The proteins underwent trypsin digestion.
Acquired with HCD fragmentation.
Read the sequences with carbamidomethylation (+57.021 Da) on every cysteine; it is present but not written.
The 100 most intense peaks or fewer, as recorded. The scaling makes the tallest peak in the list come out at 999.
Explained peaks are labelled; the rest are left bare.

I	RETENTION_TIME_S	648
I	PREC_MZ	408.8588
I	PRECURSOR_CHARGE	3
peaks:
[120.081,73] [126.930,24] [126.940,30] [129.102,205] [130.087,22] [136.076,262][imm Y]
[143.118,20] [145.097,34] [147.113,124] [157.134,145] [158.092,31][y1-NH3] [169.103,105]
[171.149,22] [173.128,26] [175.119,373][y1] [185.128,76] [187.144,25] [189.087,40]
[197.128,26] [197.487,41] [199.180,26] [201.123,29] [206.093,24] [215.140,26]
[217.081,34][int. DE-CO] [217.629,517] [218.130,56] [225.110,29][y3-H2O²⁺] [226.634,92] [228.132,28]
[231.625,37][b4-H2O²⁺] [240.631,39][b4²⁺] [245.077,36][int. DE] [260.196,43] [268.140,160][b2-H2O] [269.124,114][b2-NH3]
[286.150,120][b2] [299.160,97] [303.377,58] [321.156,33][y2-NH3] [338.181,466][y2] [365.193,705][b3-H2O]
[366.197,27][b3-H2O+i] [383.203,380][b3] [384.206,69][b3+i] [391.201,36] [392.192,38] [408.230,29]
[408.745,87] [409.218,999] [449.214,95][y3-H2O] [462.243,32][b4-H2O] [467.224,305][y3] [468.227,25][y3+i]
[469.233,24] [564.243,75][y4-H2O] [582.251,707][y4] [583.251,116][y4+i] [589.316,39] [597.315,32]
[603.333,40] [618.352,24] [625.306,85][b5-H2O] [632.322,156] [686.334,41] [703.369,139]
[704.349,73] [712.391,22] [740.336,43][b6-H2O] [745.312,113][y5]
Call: ERPPYDEYR
Assignment confidence: very high, 99%
Modifications: none
Formula: C54H77N15O18
Calculated mass: 1223.5571 Da
Cleavages seen: 7 of 8
Order not shown by the fragments: E1-R2